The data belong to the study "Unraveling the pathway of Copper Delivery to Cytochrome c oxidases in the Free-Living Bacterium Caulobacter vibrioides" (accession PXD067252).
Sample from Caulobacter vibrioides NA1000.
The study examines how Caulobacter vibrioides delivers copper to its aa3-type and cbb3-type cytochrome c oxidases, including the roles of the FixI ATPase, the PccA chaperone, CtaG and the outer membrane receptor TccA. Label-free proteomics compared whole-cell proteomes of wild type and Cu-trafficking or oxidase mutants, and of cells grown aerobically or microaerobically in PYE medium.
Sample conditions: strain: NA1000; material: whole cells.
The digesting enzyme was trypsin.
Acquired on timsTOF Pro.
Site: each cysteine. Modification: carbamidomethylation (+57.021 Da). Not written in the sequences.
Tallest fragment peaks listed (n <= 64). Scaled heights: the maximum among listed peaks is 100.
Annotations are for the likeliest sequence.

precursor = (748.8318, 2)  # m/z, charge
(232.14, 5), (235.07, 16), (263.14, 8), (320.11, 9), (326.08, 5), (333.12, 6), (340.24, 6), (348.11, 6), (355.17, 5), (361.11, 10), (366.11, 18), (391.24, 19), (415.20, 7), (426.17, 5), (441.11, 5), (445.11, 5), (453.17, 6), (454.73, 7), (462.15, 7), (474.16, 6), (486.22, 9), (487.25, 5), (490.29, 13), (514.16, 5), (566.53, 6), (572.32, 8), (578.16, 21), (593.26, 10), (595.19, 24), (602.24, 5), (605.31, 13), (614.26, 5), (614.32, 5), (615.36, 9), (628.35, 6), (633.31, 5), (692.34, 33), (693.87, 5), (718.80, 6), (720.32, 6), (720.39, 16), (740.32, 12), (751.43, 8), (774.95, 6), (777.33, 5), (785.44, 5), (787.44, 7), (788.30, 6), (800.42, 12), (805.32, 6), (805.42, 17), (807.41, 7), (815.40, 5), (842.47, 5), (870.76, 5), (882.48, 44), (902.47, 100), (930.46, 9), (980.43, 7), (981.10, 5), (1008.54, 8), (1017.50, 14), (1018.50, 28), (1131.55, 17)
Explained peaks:
490.29	y4
605.31	y5
692.34	y6
805.42	y7
902.47	y8
1017.50	y9
1131.55	y10
235.07	b2
366.11	b3
595.19	b5
805.32	b7
348.11	b3-18
462.15	b4-18
578.16	b5-17
788.30	b7-17
777.33	a7
740.32	precursor-17^2
333.12	SMN internal
Putative peptide: M(+15.99)SMNDPLSDMIAR
P(correct): 0.75
Competing matches: MSM(+15.99)NDPLSDMIAR (0.25)
Source protein: Small ribosomal subunit protein uS8 (rpsH, B8H4E8)
Protein positions: 1-13
Organism: Caulobacter vibrioides